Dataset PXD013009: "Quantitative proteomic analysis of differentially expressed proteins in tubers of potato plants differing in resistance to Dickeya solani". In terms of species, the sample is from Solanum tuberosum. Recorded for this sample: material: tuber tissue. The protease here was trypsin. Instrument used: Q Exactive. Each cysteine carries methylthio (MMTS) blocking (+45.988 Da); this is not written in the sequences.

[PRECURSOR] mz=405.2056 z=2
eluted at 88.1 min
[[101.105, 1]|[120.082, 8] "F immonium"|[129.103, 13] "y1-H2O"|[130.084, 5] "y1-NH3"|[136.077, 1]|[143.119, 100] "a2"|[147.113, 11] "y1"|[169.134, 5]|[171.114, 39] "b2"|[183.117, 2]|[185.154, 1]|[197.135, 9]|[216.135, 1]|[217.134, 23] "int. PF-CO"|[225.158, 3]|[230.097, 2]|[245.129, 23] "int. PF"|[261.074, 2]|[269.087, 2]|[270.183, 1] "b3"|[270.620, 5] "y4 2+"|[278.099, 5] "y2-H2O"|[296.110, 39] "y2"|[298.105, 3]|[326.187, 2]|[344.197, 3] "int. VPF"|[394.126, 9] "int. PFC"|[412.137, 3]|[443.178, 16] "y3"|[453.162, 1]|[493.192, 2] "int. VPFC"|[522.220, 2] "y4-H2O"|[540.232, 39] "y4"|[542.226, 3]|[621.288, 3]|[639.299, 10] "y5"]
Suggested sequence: GIVPFCK
How sure: very high
Other contenders: none close
Calculated mass: 808.3976 Da; Matched intensity: 89%; Order taken from the database: G1-I2